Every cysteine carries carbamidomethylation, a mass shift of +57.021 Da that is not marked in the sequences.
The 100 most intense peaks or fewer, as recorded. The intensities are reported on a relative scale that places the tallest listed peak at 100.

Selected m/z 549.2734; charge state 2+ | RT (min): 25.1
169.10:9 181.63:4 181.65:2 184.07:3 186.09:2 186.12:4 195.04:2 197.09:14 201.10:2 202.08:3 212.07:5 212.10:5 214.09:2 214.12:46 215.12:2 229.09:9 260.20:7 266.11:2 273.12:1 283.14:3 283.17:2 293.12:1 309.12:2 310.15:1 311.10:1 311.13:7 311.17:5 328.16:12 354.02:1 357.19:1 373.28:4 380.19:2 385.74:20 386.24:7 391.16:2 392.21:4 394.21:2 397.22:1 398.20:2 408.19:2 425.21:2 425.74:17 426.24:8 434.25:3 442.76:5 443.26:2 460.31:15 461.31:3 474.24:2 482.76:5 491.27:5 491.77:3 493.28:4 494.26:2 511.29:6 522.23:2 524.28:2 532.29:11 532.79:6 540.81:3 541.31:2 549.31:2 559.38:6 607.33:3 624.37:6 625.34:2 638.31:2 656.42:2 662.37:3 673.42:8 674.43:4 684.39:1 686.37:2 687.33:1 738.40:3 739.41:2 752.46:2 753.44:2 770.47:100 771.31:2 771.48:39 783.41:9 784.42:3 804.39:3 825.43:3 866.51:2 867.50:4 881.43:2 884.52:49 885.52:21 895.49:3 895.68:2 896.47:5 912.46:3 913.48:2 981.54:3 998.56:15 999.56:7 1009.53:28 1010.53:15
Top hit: SNAYSDSLLK
ID confidence: 0.55
Runners-up: something else, probability 0.45
Marked peaks:
mz,ion
184.07,b_2-H2O
202.08,b_2
260.20,y_2
273.12,b_3
373.28,y_3
460.31,y_4
461.31,y_4 M+1
662.37,y_6
825.43,y_7
896.47,y_8

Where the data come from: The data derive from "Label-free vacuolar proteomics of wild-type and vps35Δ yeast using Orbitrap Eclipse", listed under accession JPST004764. The specimen is from Saccharomyces cerevisiae. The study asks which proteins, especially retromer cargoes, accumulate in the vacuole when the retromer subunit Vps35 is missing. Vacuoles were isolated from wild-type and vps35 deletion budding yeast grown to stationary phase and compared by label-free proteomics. Sample conditions: strain: BY4741; material: isolated vacuoles; genotype: wild type; time: stationary phase. Cleaved with trypsin. MS instrument: Orbitrap Eclipse | fragmentation: HCD.